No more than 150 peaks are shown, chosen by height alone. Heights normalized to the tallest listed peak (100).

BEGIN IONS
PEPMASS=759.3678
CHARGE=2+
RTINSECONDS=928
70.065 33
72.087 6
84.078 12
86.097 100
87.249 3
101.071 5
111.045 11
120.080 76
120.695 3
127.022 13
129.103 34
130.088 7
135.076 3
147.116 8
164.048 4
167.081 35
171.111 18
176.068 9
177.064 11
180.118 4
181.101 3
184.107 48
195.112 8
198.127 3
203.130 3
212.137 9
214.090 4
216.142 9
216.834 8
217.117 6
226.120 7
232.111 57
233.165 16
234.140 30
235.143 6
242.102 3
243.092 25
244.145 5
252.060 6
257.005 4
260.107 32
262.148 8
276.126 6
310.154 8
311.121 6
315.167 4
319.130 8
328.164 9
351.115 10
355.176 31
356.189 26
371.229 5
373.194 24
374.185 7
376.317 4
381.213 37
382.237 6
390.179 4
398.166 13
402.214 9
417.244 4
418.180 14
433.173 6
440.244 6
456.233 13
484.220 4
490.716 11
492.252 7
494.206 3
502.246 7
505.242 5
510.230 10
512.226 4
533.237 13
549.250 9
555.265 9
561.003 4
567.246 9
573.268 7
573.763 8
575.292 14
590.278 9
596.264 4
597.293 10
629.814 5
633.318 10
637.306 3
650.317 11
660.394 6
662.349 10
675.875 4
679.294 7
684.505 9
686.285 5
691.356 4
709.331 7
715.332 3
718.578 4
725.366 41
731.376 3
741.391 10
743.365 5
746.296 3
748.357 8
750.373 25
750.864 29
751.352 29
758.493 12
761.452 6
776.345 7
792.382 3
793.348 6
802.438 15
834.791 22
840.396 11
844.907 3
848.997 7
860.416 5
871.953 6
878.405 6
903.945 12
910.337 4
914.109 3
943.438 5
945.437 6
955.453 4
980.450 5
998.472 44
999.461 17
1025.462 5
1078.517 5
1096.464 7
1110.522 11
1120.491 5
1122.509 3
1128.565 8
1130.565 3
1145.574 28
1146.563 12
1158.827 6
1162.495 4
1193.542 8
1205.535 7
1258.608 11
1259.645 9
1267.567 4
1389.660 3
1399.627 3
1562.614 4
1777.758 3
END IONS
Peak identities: 84.08 -> immonium K-NH3; 86.10 -> immonium L/I; 101.07 -> a_1; 120.08 -> immonium F; 129.10 -> y_1-H2O; 130.09 -> y_1-NH3; 147.12 -> y_1; 216.14 -> y_2-H2O; 217.12 -> y_2-NH3; 232.11 -> a_2; 234.14 -> y_2; 235.14 -> y_2 M+1; 242.10 -> b_2-H2O; 260.11 -> b_2; 315.17 -> ADK internal; 355.18 -> b_3-H2O; 373.19 -> b_3; 381.21 -> y_3; 456.23 -> y_8++; 492.25 -> y_4-H2O; 502.25 -> b_4-H2O; 573.27 -> y_10++; 573.76 -> y_10++ M+1; 590.28 -> b_5-NH3; 597.29 -> y_5; 629.81 -> y_11++; 725.37 -> y_6; 750.37 -> parent-H2O++; 750.86 -> parent-NH3++; 776.35 -> b_7-NH3; 793.35 -> b_7; 840.40 -> y_7; 980.45 -> y_9-H2O; 998.47 -> y_9; 999.46 -> y_9 M+1; 1120.49 -> b_10-NH3; 1128.57 -> y_10-NH3; 1145.57 -> y_10; 1146.56 -> y_10 M+1; 1258.61 -> y_11; 1267.57 -> b_11-NH3; 1389.66 -> y_12
Match: QMLFSADKSEFSK, 99%
Elemental formula: C67H104N16O22S; Calculated mass: 1516.7232 Da; Intensity explained: 47%; Bond coverage: 11 of 12; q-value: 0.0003; Protein match: Fructose-bisphosphate aldolase (LOC725455, A0A7M7MTN4); Organism: Apis mellifera; Residues the ladder does not order: S9-E10

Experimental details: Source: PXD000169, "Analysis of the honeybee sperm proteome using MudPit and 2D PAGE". In terms of species, the sample is from Apis mellifera. Recorded for this sample: material: sperm; time: adult male, 2-3 weeks after emergence; method: MudPIT, strong cation exchange then C18, Agilent QTOF. Proteolysis was carried out with trypsin.